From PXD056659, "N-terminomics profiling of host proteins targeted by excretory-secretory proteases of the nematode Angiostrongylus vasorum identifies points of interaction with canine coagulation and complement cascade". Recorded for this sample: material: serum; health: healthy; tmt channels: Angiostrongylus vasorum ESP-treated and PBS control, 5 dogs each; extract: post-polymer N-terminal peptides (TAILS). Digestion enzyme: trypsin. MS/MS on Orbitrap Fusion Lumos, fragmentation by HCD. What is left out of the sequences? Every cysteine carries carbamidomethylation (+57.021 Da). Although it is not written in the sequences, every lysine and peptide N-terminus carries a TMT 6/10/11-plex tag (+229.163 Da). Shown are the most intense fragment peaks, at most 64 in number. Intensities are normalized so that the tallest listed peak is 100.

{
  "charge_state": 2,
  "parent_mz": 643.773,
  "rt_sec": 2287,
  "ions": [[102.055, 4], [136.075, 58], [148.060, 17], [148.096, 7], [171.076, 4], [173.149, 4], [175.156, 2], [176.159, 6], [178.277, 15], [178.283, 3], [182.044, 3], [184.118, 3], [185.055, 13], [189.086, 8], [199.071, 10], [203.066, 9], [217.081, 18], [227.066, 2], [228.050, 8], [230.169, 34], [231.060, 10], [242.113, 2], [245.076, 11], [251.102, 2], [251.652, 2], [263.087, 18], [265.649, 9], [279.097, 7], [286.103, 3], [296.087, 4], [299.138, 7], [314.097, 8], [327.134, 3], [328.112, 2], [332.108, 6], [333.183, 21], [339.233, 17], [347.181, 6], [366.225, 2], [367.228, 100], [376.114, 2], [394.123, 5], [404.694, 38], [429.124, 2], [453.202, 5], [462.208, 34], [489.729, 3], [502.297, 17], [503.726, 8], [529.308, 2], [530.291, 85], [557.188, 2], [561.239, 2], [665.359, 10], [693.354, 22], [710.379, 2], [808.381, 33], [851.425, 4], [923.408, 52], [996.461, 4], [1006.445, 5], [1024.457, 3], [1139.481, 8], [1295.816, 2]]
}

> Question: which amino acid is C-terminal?
Glutamate (E).

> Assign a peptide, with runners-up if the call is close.
- HYYDDTDE - firm

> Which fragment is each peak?
imm. E at 102.055; imm. Y at 136.075; y1 at 148.060; int(DT-CO) at 189.086; int(DT-H2O) at 199.071; int(DD-CO) at 203.066; int(DT) at 217.081; whole tag at 230.169; int(DD) at 231.060; y2-H2O at 245.076; int(YD-CO) at 251.102; y2 at 263.087; int(YD) at 279.097; int(YY-CO) at 299.138; int(DDT-H2O) at 314.097; int(YY) at 327.134; int(DDT) at 332.108; a1 at 339.233; b1 at 367.228; int(YDD) at 394.123; b4++ at 404.694; b5-H2O++ at 453.202; b5++ at 462.208; a2 at 502.297; b6-H2O++ at 503.726; b2 at 530.291; int(YYDD) at 557.188; b7-H2O++ at 561.239; a3 at 665.359; b3 at 693.354; b4 at 808.381; b5 at 923.408; a6 at 996.461; b6-H2O at 1006.445; b6 at 1024.457; b7 at 1139.481